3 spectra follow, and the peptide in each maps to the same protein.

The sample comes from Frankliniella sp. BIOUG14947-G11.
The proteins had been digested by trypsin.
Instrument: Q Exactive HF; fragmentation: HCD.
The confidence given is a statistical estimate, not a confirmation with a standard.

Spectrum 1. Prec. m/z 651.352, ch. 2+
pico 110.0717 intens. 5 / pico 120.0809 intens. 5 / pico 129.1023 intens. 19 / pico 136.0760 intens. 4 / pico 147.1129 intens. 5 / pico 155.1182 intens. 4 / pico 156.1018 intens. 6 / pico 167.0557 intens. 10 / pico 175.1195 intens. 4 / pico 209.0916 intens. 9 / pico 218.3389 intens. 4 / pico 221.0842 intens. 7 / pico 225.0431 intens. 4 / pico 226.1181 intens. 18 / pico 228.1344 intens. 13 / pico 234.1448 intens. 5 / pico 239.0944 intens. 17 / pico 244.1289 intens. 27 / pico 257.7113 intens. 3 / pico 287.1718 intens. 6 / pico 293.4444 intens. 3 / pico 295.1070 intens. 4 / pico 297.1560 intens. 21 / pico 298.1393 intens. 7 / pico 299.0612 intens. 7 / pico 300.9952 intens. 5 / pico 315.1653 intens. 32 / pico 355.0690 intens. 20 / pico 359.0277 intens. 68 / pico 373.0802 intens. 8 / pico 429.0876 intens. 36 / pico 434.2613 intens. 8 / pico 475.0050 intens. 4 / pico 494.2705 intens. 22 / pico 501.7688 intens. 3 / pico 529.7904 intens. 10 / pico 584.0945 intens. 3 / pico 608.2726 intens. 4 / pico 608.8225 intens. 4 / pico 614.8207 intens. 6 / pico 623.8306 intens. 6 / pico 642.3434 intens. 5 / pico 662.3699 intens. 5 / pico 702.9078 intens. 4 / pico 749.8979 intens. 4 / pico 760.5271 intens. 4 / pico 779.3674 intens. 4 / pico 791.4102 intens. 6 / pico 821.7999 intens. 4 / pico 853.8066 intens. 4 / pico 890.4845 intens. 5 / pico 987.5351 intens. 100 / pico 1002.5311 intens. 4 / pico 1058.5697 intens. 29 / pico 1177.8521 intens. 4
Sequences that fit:
1. DKAPVEEVK[+72.0211]SK	strong
Labelled peaks: 129.1023 y1-H2O | 147.1129 y1 | 226.1181 b2-H2O | 234.1448 y2 | 244.1289 b2 | 287.1718 a3 | 297.1560 b3-H2O | 298.1393 b3-NH3 | 315.1653 b3 | 434.2613 y3 | 494.2705 y8(2+) | 529.7904 y9(2+) | 642.3434 parent-H2O(2+) | 662.3699 y5 | 791.4102 y6 | 890.4845 y7 | 987.5351 y8 | 1058.5697 y9

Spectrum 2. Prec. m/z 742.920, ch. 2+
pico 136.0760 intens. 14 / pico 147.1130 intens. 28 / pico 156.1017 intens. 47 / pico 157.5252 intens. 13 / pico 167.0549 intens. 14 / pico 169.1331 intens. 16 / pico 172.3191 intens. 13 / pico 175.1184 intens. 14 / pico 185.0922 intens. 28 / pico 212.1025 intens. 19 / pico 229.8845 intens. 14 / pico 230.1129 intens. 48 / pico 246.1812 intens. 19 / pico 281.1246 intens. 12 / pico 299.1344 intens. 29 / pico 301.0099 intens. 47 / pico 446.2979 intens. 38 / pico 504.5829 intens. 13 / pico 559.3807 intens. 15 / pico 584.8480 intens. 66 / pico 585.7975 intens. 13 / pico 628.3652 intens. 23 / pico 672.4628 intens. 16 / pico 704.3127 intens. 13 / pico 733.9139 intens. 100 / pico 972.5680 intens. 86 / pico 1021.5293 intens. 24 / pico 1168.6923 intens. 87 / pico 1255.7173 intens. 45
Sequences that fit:
1. QTSPVGENIIK[+72.0211]VK	strong
Labelled peaks: 147.1130 y1 | 185.0922 SP internal | 212.1025 b2-H2O | 230.1129 b2 | 246.1812 y2 | 299.1344 b3-H2O | 446.2979 y3 | 559.3807 y4 | 584.8480 y10(2+) | 628.3652 y11(2+) | 672.4628 y5 | 733.9139 parent-H2O(2+) | 972.5680 y8 | 1021.5293 b10-H2O | 1168.6923 y10 | 1255.7173 y11

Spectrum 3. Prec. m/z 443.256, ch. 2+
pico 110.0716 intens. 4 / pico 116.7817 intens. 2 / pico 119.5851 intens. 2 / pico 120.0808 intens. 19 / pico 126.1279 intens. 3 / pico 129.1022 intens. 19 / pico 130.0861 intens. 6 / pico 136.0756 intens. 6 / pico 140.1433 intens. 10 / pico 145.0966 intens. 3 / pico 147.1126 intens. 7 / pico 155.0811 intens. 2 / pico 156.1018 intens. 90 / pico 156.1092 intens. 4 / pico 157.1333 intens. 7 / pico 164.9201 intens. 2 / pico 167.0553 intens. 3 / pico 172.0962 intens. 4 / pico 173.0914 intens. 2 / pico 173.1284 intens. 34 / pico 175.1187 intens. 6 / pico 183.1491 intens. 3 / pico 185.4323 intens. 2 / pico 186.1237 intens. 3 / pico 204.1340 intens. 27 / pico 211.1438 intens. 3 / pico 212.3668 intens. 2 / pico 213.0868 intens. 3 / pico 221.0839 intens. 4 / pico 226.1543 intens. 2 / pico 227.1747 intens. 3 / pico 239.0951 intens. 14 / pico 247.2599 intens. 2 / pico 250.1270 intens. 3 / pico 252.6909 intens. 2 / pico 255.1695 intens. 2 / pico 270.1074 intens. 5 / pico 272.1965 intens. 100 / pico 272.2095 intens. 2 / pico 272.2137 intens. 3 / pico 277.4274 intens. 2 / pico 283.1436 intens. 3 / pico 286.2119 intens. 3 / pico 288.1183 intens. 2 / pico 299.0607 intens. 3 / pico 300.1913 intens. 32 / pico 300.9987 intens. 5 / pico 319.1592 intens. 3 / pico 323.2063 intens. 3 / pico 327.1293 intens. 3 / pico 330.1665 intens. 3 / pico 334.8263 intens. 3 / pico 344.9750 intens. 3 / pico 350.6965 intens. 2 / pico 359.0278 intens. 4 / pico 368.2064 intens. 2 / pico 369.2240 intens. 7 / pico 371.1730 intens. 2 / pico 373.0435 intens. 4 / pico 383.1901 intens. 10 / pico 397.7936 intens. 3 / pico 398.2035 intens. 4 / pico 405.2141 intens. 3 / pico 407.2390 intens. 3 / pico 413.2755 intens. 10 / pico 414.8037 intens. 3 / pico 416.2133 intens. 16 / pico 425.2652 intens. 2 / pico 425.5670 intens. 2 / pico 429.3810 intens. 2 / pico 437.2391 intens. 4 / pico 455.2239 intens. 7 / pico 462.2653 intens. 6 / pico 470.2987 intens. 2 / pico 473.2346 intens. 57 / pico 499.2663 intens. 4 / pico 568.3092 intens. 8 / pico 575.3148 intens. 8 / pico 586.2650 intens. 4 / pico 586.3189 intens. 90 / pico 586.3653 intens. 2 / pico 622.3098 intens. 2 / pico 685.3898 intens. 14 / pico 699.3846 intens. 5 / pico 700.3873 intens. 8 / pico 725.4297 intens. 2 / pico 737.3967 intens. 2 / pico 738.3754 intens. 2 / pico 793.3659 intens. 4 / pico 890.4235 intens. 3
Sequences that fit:
1. K[+72.0211]VIGPDGK	strong
Labelled peaks: 129.1022 y1-H2O | 130.0861 y1-NH3 | 147.1126 y1 | 155.0811 GP internal | 173.1284 a1 | 186.1237 y2-H2O | 204.1340 y2 | 213.0868 PD internal | 270.1074 GPD internal | 272.1965 a2 | 300.1913 b2 | 319.1592 y3 | 327.1293 GPDG internal | 383.1901 IGPD internal | 398.2035 y4-H2O | 413.2755 b3 | 416.2133 y4 | 455.2239 y5-H2O | 470.2987 b4 | 473.2346 y5 | 568.3092 y6-H2O | 586.3189 y6 | 685.3898 y7

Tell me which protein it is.
Muscle-specific protein 300 kDa (LOC113208293, A0A9C6WVU9, Frankliniella occidentalis).